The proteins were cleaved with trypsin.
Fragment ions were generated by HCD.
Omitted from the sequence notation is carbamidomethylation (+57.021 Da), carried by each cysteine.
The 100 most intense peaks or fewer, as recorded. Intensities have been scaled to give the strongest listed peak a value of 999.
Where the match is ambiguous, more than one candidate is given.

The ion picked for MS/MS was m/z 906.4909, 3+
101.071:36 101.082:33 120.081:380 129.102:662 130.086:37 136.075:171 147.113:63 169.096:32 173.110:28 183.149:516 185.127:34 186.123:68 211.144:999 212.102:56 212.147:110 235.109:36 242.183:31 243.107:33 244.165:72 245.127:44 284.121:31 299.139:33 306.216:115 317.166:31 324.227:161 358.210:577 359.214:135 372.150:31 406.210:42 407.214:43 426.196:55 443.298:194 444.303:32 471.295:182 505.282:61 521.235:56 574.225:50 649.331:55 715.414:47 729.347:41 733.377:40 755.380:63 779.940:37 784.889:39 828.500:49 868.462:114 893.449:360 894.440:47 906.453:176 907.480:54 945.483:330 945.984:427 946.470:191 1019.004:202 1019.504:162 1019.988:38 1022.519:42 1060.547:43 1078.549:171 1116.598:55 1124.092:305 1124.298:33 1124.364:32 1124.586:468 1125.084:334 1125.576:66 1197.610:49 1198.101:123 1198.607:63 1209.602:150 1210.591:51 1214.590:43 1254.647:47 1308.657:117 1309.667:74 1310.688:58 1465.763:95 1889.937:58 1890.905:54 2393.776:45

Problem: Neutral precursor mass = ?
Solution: In daltons, 2716.451, from (m/z − 1.00728) × 3.

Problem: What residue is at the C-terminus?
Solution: Lysine [K].

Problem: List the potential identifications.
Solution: IPIFPLFPNVDGVVMGKPFKDMQK, confident

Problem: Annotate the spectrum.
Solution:
| m/z | ion |
|---|---|
| 101.071 | immonium Q |
| 120.081 | immonium F |
| 129.102 | y1-H2O |
| 130.086 | y1-NH3 |
| 147.113 | y1 |
| 183.149 | a2 |
| 186.123 | int(GK) |
| 211.144 | b2 |
| 212.102 | int(PN) |
| 212.147 | b2 13C |
| 245.127 | int(FP) |
| 306.216 | b3-H2O |
| 324.227 | b3 |
| 358.210 | int(PIF) |
| 359.214 | int(PIF) 13C |
| 406.210 | y3 |
| 426.196 | int(PNVD) |
| 443.298 | a4 |
| 444.303 | a4 13C |
| 471.295 | b4 |
| 505.282 | int(FPLF) |
| 521.235 | y4 |
| 649.331 | y5 |
| 715.414 | int(PIFPLF) |
| 828.500 | b7 |
| 893.449 | y7 |
| 945.483 | y17^2 |
| 945.984 | y17^2 13C |
| 1019.004 | y18^2 |
| 1019.504 | y18^2 13C |
| 1060.547 | y9-H2O |
| 1078.549 | y9 |
| 1124.092 | y20^2 |
| 1124.586 | y20^2 13C |
| 1125.084 | y20^2 13C2 |
| 1125.576 | y20^2 13C3 |
| 1197.610 | y21^2 |
| 1209.602 | y10 |
| 1308.657 | y11 |
| 1309.667 | y11 13C |
| 1310.688 | b12 |
| 1889.937 | y17 |

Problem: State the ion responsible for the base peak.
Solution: m/z 211.144 represents b2, namely the first 2 residues (IP), charge 1+.